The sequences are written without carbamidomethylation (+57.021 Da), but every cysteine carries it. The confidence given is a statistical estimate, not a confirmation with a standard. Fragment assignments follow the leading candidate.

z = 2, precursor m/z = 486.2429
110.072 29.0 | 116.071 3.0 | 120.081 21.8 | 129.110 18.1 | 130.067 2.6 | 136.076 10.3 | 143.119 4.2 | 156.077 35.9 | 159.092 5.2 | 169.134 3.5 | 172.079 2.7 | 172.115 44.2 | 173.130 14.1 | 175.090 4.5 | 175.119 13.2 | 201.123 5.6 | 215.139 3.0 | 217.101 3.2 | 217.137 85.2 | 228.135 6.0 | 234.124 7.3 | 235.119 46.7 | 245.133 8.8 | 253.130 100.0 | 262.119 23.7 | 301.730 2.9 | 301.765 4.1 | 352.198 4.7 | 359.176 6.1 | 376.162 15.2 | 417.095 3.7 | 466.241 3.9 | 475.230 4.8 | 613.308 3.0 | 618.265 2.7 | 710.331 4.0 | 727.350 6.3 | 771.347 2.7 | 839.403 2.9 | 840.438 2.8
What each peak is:
mz,ion
156.077,y1 +H
253.130,y2 +P
352.198,y3 +V
466.241,y4 +N
613.308,y5 +F
727.350,y6 +N
840.438,y7 +L
245.133,b2 +ML
359.176,b3 +N
235.119,y2-18
710.331,y6-17
217.137,a2
228.135,internal-LN
234.124,internal-NF-28
262.119,internal-NF
376.162,internal-NFN
475.230,internal-NFNV
110.072,Imm-H
120.081,Imm-F
Best hit: MLNFNVPH
Chance of being right: 0.99
Modified residues: none; Molecular formula: C44H66N12O11S; Monoisotopic mass: 970.4695 Da; Mass error: +1.8 ppm; Backbone bonds with an ion: 7 of 7; Observed mass: 970.471 Da; Cleavage: one end was not made by the enzyme; Residues whose order the peaks leave open: none

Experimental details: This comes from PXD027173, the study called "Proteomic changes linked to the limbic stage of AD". The sample material stems from Homo sapiens. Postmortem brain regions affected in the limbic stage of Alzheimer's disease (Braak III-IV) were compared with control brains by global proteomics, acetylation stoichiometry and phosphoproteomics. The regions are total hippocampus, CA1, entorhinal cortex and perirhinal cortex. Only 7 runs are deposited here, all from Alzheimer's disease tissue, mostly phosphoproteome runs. The sample: material: brain tissue, entorhinal cortex; clinical group: Alzheimer's disease (Braak stage III-IV); extract: NAS-d3 chemical acetylation, unenriched peptides (global proteome and acetylome). Protease: trypsin. Instrument used: Q Exactive HF. Fragmentation used: HCD.